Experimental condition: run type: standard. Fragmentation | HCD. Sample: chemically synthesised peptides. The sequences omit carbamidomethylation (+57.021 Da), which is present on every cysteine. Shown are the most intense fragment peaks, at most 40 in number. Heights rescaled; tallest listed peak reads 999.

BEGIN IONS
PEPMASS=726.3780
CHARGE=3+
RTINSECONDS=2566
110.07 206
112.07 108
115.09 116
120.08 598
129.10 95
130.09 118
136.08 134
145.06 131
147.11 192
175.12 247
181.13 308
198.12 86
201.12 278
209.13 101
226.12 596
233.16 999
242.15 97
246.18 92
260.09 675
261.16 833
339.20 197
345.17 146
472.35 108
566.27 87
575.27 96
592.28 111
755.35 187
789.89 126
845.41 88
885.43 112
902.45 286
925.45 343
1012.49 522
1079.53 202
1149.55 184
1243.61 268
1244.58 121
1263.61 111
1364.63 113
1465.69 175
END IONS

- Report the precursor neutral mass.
  In daltons, 2176.112, from (m/z − 1.00728) × 3.

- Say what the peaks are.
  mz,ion
110.07,immonium H
120.08,immonium F
136.08,immonium Y
145.06,internal-SG
175.12,y1
198.12,internal-PQ-CO
226.12,internal-PQ
233.16,a2
242.15,internal-QI
261.16,b2
339.20,internal-IPQ
566.27,y10-H2O++
575.27,y10++
592.28,y5
755.35,y6
789.89,y14++
845.41,y15-NH3++
902.45,y16++
925.45,y8
1012.49,y9
1149.55,y10
1263.61,y11
1364.63,y12
1465.69,y13

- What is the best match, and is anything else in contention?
  LFIPQITTNHSGLYACSVR [near certain]

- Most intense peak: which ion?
  Peak m/z 233.16 -> a2: the first 2 residues (LF), charge 1+, minus CO.

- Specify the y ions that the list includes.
  y1, y5, y6, y8, y9, y10, y11, y12, y13, y14 and y16.

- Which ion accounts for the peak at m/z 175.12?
  The ion at m/z 175.12 is y1, corresponding to the last residue (R), charge 1+.